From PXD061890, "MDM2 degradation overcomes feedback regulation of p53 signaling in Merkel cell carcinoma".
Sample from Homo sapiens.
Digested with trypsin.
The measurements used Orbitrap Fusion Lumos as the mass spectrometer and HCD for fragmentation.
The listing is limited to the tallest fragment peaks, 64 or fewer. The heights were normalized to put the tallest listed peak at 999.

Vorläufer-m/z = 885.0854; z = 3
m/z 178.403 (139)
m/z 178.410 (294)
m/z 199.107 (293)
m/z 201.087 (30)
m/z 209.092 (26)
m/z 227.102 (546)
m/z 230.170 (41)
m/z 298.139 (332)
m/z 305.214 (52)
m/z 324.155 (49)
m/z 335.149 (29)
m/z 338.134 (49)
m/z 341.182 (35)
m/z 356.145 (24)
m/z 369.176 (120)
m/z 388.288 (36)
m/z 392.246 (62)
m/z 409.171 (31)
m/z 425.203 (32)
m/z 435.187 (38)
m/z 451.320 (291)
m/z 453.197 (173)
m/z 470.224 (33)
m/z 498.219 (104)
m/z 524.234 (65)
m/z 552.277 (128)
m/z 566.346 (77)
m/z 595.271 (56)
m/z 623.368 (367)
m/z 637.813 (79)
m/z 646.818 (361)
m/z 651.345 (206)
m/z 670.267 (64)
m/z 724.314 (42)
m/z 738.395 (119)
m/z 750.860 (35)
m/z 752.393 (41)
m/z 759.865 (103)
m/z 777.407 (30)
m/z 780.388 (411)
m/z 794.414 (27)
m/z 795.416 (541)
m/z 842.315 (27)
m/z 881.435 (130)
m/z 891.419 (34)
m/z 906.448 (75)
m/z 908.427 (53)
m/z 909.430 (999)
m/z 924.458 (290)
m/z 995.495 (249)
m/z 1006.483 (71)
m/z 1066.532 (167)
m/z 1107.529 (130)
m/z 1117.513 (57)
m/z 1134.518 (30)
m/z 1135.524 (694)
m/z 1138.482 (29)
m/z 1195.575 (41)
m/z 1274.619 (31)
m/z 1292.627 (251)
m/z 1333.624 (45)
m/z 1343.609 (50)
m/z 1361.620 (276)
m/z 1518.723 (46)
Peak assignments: 451.320 (y1 +K[TMTpro]) | 566.346 (y2 +D) | 623.368 (y3 +G) | 738.395 (y4 +D) | 795.416 (y5 +G) | 924.458 (y6 +E) | 995.495 (y7 +A) | 1066.532 (y8 +A) | 1195.575 (y9 +E) | 1292.627 (y10 +P) | 646.818 (y10^2) | 1518.723 (y12 +PE) | 759.865 (y12^2) | 392.246 (b1 +[TMTpro]-S) | 552.277 (b2 +C[Carbamidomethyl]) | 651.345 (b3 +V) | 780.388 (b4 +E) | 909.430 (b5 +E) | 1006.483 (b6 +P) | 1135.524 (b7 +E) | 1361.620 (b9 +PE) | 777.407 (y5-18) | 906.448 (y6-18) | 1274.619 (y10-18) | 637.813 (y10-18^2) | 750.860 (y12-18^2) | 891.419 (b5-18) | 1117.513 (b7-18) | 1343.609 (b9-18) | 752.393 (a4) | 881.435 (a5) | 1107.529 (a7) | 1333.624 (a9) | 199.107 (internal EP-28) | 201.087 (internal EA) | 209.092 (internal EP-18) | 227.102 (internal EP) | 298.139 (internal PEA) | 324.155 (internal PEP) | 338.134 (internal EEP-18) | 356.145 (internal EEP) | 369.176 (internal PEAA) | 453.197 (internal EPEP) | 498.219 (internal PEAAE) | 524.234 (internal PEPEA) | 595.271 (internal PEPEAA) | 305.214 (cleaved tag)
Plausible peptides: {"[TMTpro]-SC[Carbamidomethyl]VEEPEPEPEAAEGDGDK[TMTpro]": "almost certain"}
Modified residues: a TMTpro tag on the N-terminus, carbamidomethylation on C2 and a TMTpro tag on K19 | Molecular formula: C98[13C]14H175N23[15N]4O44S | Explained intensity: 90% | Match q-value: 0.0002 | Protein: Hepatoma-derived growth factor (HDGF, P51858) | Taxon: Homo sapiens | Order taken from the database: P8-E9